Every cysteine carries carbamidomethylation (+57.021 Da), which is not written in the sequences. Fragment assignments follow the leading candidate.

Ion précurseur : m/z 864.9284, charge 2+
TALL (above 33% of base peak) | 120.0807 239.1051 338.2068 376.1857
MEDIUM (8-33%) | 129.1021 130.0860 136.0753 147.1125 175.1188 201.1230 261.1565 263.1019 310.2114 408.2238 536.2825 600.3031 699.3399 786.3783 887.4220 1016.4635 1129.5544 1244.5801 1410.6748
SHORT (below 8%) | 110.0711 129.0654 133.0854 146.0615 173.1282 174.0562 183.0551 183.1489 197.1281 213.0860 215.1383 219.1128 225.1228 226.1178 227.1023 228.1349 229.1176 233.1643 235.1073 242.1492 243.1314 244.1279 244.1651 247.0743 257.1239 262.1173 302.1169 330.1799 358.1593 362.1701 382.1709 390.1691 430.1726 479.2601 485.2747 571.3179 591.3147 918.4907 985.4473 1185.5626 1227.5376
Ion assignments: y1 at 147.1125; y2 at 261.1565; y3 at 408.2238; y4 at 479.2601; y5 at 536.2825; y6 at 699.3399; y7 at 786.3783; y8 at 887.4220; y9 at 1016.4635; y10 at 1129.5544; y11 at 1244.5801; b2 at 225.1228; b3 at 338.2068; b4 at 485.2747; b5 at 600.3031; y1-18 at 129.1021; y1-17 at 130.0860; y2-17 at 244.1279; y11-17 at 1227.5376; a2 at 197.1281; a3 at 310.2114; int(GA) at 129.0654; int(DL-28) at 201.1230; int(LE-28) at 215.1383; int(AF) at 219.1128; int(DL) at 229.1176; int(FD-28) at 235.1073; int(LE) at 243.1314; int(FN) at 262.1173; int(FD) at 263.1019; int(DLE) at 358.1593; int(LFD) at 376.1857; Imm-F at 120.0807; Imm-Y at 136.0753
First choice: (-17.03)-QLLFDLETSYGAFNK
Conf.: 99%
Modifications: cyclisation to pyroglutamate on the N-terminus
Theoretical neutral mass: 1727.8407 Da
Precursor error: +0.9 ppm
Share of listed intensity explained: 75%
Cleavages seen: 13 of 14
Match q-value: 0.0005
Precursor neutral mass: 1727.842 Da
Stretches of unproven order: Q1-L2

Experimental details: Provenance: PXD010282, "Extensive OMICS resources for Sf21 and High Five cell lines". Species in the dataset: Spodoptera frugiperda and Trichoplusia ni. The sample: strain: Sf21; material: cells; extract: tryptic peptides, high pH reversed-phase prefractionated; method: MaxQuant Andromeda peak list, HCD FTMS. The enzyme used for digestion was trypsin. The peak lists were processed by MaxQuant, which moves fragments of known charge to their 1+ m/z.